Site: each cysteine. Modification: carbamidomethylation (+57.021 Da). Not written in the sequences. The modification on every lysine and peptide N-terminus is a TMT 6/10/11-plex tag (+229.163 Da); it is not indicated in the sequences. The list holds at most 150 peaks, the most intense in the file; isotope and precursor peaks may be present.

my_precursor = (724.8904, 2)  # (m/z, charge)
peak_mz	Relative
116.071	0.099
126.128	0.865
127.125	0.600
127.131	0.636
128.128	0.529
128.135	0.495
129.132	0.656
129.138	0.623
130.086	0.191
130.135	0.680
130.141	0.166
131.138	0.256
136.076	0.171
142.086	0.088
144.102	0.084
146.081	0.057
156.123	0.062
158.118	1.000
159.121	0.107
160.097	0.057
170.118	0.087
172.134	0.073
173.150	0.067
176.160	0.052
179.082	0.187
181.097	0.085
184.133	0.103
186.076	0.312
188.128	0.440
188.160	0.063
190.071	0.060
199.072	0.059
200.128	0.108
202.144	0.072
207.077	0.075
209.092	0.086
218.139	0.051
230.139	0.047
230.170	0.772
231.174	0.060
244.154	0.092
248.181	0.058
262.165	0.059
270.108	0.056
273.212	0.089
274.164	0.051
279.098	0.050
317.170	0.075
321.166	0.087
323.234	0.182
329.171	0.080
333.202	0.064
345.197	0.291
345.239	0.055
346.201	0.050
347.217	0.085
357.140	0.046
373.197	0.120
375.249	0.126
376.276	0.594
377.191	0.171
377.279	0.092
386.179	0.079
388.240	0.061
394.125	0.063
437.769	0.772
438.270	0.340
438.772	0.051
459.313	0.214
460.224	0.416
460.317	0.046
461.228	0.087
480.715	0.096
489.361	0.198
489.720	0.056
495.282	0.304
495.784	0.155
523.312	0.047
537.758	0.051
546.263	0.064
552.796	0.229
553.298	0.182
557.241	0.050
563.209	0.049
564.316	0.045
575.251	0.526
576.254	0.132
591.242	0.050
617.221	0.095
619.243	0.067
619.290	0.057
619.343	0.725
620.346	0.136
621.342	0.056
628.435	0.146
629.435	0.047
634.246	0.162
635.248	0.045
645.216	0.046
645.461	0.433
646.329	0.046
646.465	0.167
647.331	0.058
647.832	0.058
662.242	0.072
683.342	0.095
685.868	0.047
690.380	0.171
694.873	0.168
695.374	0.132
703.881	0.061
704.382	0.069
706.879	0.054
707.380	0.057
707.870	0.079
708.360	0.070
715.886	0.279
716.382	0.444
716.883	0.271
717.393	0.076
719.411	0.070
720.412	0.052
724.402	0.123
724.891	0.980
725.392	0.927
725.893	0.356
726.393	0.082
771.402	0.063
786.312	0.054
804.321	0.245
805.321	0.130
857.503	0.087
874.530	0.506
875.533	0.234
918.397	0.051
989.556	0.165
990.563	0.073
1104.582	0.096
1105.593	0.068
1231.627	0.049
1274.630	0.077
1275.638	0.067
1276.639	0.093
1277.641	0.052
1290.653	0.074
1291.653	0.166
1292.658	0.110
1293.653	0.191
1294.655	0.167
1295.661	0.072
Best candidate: DDDGGDRIK - firm, 99%
PTMs: only the fixed ones
Mass error: -0.7 ppm
Share of listed intensity explained: 62%
Backbone bonds with an ion: 6 of 8
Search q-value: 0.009
Species: Mus musculus
Neutral mass: 1447.766 Da
Cleavage: one end was not made by the enzyme
What each peak is: 126.128 is reporter ion, 127.125 is reporter ion, 127.131 is reporter ion, 128.128 is reporter ion, 128.135 is reporter ion, 129.132 is reporter ion, 129.138 is reporter ion, 130.135 is reporter ion, 130.141 is reporter ion, 131.138 is reporter ion, 230.170 is intact tag, 231.174 is intact tag 13C, 345.197 is b1, 346.201 is b1 13C, 376.276 is y1, 377.279 is y1 13C, 386.179 is int GGDR, 437.769 is y6^2, 438.270 is y6^2 13C, 438.772 is y6^2 13C2, 460.224 is b2, 461.228 is b2 13C, 480.715 is b7^2, 489.361 is y2, 495.282 is y7^2, 495.784 is y7^2 13C, 552.796 is y8^2, 553.298 is y8^2 13C, 557.241 is b3-H2O, 575.251 is b3, 576.254 is b3 13C, 628.435 is y3-NH3, 629.435 is y3-NH3 13C, 645.461 is y3, 646.465 is y3 13C, 715.886 is precursor-H2O^2, 716.382 is precursor-NH3^2, 716.883 is precursor-NH3^2 13C, 724.891 is precursor^2, 725.392 is precursor^2 13C, 725.893 is precursor^2 13C2, 726.393 is precursor^2 13C3, 786.312 is b6-H2O, 804.321 is b6, 805.321 is b6 13C, 857.503 is y6-NH3, 874.530 is y6, 875.533 is y6 13C, 989.556 is y7, 990.563 is y7 13C, 1104.582 is y8, 1105.593 is y8 13C

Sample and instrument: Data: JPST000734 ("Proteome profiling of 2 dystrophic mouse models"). Source species: Mus musculus. Recorded for this sample: strain: C57BL/6 background; material: tibialis anterior muscle; health: mixed: healthy and Duchenne muscular dystrophy models; time: 16 weeks of age; multiplexed genotypes: wild type, mdx, mdx52 (3 mice each); fraction: IEF fraction 20. The sample was digested using trypsin. Setup: Q Exactive, HCD.